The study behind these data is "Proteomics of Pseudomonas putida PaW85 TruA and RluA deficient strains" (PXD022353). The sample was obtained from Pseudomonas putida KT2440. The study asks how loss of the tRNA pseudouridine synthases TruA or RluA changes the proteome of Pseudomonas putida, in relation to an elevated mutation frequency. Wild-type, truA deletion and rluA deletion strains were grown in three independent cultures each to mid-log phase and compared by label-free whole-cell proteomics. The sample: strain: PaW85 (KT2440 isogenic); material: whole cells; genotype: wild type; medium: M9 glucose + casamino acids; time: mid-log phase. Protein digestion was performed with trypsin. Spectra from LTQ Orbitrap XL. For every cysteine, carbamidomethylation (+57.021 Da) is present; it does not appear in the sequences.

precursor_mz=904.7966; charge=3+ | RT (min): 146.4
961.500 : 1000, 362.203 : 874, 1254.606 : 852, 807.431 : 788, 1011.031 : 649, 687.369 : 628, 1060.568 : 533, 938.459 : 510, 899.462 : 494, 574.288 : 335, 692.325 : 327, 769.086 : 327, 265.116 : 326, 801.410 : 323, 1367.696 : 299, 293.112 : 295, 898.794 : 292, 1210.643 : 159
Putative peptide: YEN(+0.98)GKVVGIDAVVLSTQHNPEVSQK - 85%
PTMs: deamidation on N3; Molecular formula: C118H190N32O41; Calculated monoisotopic mass: 2711.3766 Da; Error: -3.2 ppm; Intensity explained: 95%; Cleavages seen: 12 of 24; From protein: S-adenosylmethionine synthase (metK, Q88D60); Location: 174-198; Taxon: Pseudomonas putida; Observed mass: 2711.368 Da
Fragment matches: a2 at 265.12 | b2 at 293.11 | y3 at 362.20 | b11++ at 574.29 | y6 at 687.37 | b6 at 692.33 | y22+++ at 769.09 | y7 at 801.41 | y23+++ at 807.43 | prec-H2O+++ at 898.79 | y8 at 938.46 | b9 at 961.50 | y19++ at 1011.03 | y20++ at 1060.57 | y23++ at 1210.64 | y11 at 1254.61 | y12 at 1367.70